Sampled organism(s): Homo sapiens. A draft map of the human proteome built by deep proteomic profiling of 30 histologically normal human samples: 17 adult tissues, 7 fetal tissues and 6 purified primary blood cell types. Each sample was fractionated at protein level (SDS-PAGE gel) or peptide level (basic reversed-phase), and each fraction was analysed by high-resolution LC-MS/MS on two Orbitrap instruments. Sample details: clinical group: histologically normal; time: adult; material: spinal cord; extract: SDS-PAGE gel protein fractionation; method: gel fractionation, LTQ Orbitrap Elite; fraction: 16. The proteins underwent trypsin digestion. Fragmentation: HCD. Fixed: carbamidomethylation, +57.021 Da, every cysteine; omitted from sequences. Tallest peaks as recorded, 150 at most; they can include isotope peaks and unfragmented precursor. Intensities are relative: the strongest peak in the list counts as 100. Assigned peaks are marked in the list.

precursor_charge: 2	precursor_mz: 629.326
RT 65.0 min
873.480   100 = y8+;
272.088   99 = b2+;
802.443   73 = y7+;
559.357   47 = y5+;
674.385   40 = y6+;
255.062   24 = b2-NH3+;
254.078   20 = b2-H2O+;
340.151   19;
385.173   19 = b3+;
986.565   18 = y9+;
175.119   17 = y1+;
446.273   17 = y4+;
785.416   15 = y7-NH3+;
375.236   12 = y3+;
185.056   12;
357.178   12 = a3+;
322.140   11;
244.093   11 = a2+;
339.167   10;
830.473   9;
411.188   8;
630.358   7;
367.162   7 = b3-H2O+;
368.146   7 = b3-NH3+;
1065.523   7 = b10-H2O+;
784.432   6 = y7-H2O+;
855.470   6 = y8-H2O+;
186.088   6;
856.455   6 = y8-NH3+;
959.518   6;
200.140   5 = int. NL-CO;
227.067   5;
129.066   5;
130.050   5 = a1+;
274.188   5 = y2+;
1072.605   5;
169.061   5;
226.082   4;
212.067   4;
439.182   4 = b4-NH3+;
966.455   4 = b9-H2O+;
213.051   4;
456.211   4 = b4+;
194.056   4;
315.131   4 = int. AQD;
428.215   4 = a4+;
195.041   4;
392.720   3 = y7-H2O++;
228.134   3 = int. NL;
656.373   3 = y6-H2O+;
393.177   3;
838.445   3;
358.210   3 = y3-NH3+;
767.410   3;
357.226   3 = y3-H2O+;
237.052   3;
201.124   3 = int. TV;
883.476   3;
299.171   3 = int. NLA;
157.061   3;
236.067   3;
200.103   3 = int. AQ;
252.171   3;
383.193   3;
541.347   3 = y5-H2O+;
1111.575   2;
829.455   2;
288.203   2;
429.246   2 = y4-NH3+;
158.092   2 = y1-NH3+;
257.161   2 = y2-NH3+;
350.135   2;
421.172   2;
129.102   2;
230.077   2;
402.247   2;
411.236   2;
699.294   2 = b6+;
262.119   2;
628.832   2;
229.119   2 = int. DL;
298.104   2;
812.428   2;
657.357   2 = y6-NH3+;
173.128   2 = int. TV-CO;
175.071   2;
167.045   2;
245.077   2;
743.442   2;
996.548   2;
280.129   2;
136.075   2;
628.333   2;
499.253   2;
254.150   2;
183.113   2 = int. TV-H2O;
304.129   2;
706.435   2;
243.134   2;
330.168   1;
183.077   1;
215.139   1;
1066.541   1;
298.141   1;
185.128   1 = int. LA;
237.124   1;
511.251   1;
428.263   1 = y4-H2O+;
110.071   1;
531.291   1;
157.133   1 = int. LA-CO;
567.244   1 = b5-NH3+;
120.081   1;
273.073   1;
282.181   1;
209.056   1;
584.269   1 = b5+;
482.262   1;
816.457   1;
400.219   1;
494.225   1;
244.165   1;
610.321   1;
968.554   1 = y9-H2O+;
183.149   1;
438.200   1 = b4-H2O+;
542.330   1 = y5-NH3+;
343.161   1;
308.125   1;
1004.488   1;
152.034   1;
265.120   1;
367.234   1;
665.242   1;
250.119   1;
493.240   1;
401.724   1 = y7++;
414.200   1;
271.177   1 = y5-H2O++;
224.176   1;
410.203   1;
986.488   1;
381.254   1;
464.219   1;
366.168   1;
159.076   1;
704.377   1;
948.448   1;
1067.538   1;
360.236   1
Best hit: (ac)-DNLAQDLATVR
Probability: 0.99
Mods: acetylation on the N-terminus | Formula: C52H88N16O20 | Monoisotopic mass: 1256.6361 Da | Protein match: Glial fibrillary acidic protein (GFAP, P14136) | Residues: 142-152 | Organism: Homo sapiens | Order taken from the database: D1-N2